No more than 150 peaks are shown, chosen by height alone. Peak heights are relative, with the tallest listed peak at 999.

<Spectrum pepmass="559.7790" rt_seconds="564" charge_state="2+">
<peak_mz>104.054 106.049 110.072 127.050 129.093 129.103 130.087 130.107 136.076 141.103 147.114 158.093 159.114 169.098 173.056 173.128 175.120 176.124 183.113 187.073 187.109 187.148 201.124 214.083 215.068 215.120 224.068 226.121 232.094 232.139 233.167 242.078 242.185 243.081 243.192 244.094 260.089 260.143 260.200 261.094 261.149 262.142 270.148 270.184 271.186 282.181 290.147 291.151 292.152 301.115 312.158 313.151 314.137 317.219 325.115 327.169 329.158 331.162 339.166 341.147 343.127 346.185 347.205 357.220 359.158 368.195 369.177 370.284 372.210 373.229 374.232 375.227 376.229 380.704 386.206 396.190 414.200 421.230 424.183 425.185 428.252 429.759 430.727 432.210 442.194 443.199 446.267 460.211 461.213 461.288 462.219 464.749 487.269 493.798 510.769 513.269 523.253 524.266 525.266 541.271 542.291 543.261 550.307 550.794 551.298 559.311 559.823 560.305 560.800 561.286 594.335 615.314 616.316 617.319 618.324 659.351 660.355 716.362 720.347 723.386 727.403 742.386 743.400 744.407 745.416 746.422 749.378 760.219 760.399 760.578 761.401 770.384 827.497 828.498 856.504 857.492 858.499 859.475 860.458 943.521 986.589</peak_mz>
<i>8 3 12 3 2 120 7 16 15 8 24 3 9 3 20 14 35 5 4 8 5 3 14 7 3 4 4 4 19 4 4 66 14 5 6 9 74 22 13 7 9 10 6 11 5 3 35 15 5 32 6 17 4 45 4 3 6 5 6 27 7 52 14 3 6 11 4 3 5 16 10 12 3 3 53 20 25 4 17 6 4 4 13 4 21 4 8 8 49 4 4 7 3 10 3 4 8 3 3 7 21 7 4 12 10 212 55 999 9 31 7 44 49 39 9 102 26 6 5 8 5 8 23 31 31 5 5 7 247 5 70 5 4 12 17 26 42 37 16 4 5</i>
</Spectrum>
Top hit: DGSVTVVDNGR
Probability correct: 99%
Could also be: none
Theoretical neutral mass: 1117.5364 Da | Precursor error: +6.3 ppm | Explained intensity: 27% | Cleavages seen: 8 of 10 | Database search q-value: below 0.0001 | Taxon: Acididesulfobacillus acetoxydans | Neutral mass: 1117.543 Da | Residues whose order the peaks leave open: D1-G2
Peaks accounted for:
mz,ion
158.093,y1-NH3
159.114,int. SV-CO
169.098,int. SV-H2O
173.056,b2
173.128,int. VT-CO
175.120,y1
176.124,y1 M+1
183.113,int. VT-H2O
187.109,int. SV
201.124,int. VT
232.094,a3
232.139,y2
242.078,b3-H2O
243.081,b3-H2O M+1
260.089,b3
261.094,b3 M+1
329.158,y3-NH3
331.162,a4
341.147,b4-H2O
346.185,y3
359.158,b4
380.704,y7(2+)
421.230,y8-H2O(2+)
432.210,a5
442.194,b5-H2O
443.199,y4-H2O
460.211,b5
461.213,y4
462.219,y4 M+1
464.749,y9-H2O(2+)
659.351,y6
660.355,y6 M+1
742.386,y7-H2O
760.399,y7
761.401,y7 M+1
859.475,y8

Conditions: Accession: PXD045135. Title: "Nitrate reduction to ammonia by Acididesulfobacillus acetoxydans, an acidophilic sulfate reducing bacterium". Sample origin: Acididesulfobacillus acetoxydans. Experimental condition: strain: DSM 29876; material: cells; medium: anoxic basal medium with glycerol and yeast extract; time: mid-exponential phase; treatment: nitrate as electron acceptor (20 mM nitrate). The peptides come from proteins digested with trypsin. Data were collected with HCD fragmentation on Orbitrap Exploris 480.